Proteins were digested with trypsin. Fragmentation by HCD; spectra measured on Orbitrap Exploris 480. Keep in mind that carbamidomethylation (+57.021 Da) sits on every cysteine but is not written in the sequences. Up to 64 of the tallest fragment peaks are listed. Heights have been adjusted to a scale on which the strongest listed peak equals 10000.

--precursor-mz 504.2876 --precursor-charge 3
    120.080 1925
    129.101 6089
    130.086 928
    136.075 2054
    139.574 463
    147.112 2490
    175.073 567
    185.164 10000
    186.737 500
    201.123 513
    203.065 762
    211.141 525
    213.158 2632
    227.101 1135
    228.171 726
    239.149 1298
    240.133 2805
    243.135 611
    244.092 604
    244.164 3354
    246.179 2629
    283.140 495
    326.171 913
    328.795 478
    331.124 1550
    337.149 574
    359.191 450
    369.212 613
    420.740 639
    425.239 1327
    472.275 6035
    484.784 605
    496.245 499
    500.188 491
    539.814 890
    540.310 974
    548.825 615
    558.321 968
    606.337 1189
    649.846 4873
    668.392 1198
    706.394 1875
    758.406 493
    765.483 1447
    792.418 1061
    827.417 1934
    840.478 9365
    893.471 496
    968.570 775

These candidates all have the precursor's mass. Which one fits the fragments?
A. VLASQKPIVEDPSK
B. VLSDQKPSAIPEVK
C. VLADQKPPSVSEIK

Answer: B

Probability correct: 99%
Fragment assignments: {"185.164": "a(2)", "840.478": "y(8)", "129.101": "y(1)-H2O", "472.275": "y(4)", "649.846": "y(12)^2", "213.158": "b(2)", "246.179": "y(2)", "147.112": "y(1)", "706.394": "y(13)^2", "331.124": "int. SDQ", "606.337": "y(11)^2", "227.101": "int. PE", "540.310": "y(10)-NH3^2", "130.086": "y(1)-NH3", "326.171": "int. PEV", "539.814": "y(10)-H2O^2", "968.570": "y(9)", "203.065": "int. SD", "228.171": "y(2)-H2O", "420.740": "y(8)^2", "548.825": "y(10)^2", "369.212": "int. PSAI", "484.784": "y(9)^2", "244.092": "int. DQ", "211.141": "int. IP", "201.123": "int. LS"}